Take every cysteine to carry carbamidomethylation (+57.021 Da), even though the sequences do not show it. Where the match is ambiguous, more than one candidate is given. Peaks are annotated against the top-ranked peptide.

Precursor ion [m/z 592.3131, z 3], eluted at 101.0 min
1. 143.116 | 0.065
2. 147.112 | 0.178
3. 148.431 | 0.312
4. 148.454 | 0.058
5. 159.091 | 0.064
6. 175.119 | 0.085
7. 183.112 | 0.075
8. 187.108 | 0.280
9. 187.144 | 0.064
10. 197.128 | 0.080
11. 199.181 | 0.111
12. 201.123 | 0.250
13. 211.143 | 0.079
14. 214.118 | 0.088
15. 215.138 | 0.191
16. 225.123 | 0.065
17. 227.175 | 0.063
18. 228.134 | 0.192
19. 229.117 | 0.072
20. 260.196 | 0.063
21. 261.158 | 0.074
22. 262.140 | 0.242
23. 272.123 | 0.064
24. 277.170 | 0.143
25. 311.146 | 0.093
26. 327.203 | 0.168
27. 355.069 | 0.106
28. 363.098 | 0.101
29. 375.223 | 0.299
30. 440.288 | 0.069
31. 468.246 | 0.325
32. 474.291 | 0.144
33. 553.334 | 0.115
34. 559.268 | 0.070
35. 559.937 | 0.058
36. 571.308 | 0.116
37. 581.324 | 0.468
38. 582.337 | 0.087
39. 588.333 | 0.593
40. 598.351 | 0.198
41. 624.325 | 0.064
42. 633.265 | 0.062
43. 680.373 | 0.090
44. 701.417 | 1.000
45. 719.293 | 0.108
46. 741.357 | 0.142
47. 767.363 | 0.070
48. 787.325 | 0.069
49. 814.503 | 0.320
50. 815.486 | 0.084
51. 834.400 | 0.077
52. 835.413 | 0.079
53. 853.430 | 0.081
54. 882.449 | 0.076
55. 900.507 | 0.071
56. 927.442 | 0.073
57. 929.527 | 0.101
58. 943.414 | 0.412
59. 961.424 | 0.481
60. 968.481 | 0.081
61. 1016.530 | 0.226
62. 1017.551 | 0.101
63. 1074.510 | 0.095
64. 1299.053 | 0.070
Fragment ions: 147.112 [y1]; 262.140 [y2]; 375.223 [y3]; 474.291 [y4]; 588.333 [y5]; 701.417 [y6]; 814.503 [y7]; 929.527 [y8]; 961.424 [b8]; 1074.510 [b9]; 571.308 [y5-NH3]; 225.123 [b2-H2O]; 468.246 [b4-H2O]; 581.324 [b5-H2O]; 741.357 [b6-H2O]; 943.414 [b8-H2O]; 215.138 [a2]; 199.181 [int(IL-CO)]; 201.123 [int(DI-CO)]; 214.118 [int(NV)]; 227.175 [int(IL)]; 228.134 [int(LN)]; 229.117 [int(DI)]; 327.203 [int(LNV)]; 363.098 [int(CSD)]; 440.288 [int(ILNV)]
Interpretation: ELKDICSDILNVLDK - confident, 99%
Mods: only the fixed ones
Chemical formula: C76H131N19O27S
Mass error: -0.4 ppm
From protein: 14-3-3 protein epsilon (g.20796, A0A1B6GNF1)
Residues: 92-106
Residues whose order the peaks leave open: E1-S7

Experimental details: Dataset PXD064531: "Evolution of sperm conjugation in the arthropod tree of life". Conditions of this sample: organism: Cuerna striata; material: spermatostyles (pooled from several males); extract: SDS-PAGE gel slice, in-gel tryptic digest; fraction: gel slice 4. Protease used: trypsin. Spectra were acquired on Orbitrap Fusion Lumos.